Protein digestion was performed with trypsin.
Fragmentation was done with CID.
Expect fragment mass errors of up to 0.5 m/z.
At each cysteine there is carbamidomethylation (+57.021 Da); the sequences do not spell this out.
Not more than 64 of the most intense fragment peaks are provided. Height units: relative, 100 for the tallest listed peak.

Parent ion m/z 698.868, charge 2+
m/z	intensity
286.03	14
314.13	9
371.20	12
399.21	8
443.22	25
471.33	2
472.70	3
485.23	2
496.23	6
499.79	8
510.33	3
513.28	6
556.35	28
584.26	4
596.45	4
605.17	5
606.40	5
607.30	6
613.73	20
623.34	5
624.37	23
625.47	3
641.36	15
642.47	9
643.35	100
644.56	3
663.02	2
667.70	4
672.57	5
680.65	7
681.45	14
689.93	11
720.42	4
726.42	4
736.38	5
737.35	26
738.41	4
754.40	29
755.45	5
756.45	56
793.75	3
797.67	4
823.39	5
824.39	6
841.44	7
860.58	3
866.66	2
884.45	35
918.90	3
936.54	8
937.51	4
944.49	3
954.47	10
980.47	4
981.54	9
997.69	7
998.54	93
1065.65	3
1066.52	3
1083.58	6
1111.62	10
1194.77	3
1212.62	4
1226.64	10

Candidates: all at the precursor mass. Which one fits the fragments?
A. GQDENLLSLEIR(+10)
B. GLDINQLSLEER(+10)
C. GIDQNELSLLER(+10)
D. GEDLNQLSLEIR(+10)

B = GLDINQLSLEER(+10). Totals of matched b and y ions: 3 for A, 20 for B, 9 for C and 2 for D.

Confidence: probable
Also possible: GLDINQISLEER(+10) - outside chance
Labelled peaks (top candidate): 643.35 y5, 998.54 y8, 756.45 y6, 884.45 y7, 754.40 b7, 556.35 y4, 737.35 b7-NH3, 443.22 y3, 624.37 b6-NH3, 613.73 y10++, 641.36 b6, 286.03 b3, 371.20 a4, 689.93 parent-H2O++, 1226.64 y10, 954.47 b9, 1111.62 y9, 314.13 y2, 981.54 y8-NH3, 399.21 b4, 936.54 b9-H2O, 499.79 y8++, 841.44 b8, 824.39 b8-NH3, 1083.58 b10, 496.23 b5-NH3, 513.28 b5, 736.38 b7-H2O, 823.39 b8-H2O, 755.45 b7 isotope, 623.34 b6-H2O, 980.47 y8-H2O, 726.42 a7, 1212.62 b11, 1066.52 b10-NH3, 625.47 b6-NH3 isotope, 1065.65 b10-H2O, 485.23 a5